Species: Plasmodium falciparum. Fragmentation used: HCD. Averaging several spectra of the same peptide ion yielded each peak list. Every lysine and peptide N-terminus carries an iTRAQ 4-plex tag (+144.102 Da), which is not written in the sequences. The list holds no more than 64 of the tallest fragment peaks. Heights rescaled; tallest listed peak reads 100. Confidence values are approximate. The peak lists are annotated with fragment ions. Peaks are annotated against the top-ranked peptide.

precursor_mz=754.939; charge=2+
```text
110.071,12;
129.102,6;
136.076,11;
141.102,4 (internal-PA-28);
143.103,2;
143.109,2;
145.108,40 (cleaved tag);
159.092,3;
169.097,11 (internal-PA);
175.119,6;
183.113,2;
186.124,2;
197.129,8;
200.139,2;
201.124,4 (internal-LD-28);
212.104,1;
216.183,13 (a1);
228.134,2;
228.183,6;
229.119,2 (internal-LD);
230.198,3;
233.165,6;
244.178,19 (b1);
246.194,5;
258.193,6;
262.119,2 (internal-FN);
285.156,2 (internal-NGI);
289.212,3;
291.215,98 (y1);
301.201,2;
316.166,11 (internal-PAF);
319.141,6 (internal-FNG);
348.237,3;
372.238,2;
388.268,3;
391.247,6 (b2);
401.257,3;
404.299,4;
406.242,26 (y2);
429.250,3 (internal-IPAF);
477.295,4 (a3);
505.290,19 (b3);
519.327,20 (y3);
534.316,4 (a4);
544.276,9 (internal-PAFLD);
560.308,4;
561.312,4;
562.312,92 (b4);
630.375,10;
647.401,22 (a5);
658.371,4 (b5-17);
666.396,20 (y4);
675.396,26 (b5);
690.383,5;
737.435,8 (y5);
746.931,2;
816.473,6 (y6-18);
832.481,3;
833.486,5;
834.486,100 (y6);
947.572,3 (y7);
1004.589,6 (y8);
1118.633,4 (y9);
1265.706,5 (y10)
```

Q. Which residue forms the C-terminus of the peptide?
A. The residue is lysine (K).

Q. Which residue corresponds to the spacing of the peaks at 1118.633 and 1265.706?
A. A difference of 147.073 is observed; it matches phenylalanine (F), residue mass 147.068.

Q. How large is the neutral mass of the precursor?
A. It is 1507.863 Da, since (m/z − 1.00728) × 2 gives that value.

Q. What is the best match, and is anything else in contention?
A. VFNGIPAFLDK
Match probability: 0.99

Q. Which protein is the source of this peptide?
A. High molecular weight rhoptry protein 2 (RhopH2, C0H571), residues 256 to 266.

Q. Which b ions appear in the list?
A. b1, b2, b3, b4 and b5.